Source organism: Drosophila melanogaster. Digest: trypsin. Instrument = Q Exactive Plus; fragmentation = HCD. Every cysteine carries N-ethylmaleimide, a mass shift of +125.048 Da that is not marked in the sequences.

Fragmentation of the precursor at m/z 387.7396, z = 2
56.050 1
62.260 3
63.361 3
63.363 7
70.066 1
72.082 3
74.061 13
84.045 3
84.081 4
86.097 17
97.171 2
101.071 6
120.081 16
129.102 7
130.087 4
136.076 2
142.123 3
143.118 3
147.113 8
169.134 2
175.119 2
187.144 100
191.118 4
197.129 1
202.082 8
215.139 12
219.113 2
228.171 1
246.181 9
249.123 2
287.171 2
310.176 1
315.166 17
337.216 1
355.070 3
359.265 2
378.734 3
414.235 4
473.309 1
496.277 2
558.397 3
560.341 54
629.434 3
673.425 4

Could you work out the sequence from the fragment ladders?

Precursor m/z 387.7396, charge 2+, neutral mass 773.465 Da.

Reading from the C-terminal end, the y series starts at water plus a proton (19.018):
y1 147.113: +128.095 = K
y2 246.181: +99.068 = V
y3 359.265: +113.084 = L/I
y4 473.309: +114.044 = N
y5 560.341: +87.032 = S
y6 673.425: +113.084 = L/I
What remains between the final y ion and the whole peptide (MH+)? 101.05 = T

The match is TISNIVK (calculated mass 773.465 Da). The ladders do not distinguish L from I.

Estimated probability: 99%
Peak assignments:
ion	m/z
y1	147.113
y2	246.181
y3	359.265
y4	473.309
y5	560.341
y6	673.425
y6 2+	337.216
b2	215.139
y1-H2O	129.102
y1-NH3	130.087
y2-H2O	228.171
b2-H2O	197.129
a1	74.061
a2	187.144
p-H2O 2+	378.734
int(SN)	202.082
int(ISN)	315.166
int(SNIV)	414.235
immonium V	72.082
immonium K-NH3	84.081
immonium L/I	86.097